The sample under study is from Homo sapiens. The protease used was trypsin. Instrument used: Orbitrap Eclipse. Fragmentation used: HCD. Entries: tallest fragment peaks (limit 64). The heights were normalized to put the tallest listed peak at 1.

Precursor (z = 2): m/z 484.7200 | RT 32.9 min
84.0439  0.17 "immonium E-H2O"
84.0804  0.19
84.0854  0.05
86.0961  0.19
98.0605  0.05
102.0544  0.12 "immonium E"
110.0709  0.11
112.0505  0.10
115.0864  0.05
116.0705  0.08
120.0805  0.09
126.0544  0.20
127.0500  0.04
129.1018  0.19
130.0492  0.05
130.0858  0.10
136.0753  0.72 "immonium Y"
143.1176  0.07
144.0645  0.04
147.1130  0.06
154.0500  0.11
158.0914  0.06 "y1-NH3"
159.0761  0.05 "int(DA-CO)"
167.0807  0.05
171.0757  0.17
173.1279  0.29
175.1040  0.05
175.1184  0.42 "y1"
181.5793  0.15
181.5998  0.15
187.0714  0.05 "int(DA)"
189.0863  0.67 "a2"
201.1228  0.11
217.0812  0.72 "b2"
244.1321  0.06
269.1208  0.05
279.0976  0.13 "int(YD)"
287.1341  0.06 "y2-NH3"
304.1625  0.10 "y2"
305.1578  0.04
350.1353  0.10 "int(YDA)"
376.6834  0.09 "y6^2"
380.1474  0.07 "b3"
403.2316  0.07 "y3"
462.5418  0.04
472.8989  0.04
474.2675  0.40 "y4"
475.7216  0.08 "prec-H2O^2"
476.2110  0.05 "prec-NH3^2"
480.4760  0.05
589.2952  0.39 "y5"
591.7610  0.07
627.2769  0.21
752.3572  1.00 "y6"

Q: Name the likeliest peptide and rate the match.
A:
  SEYDAVER | secure, 99%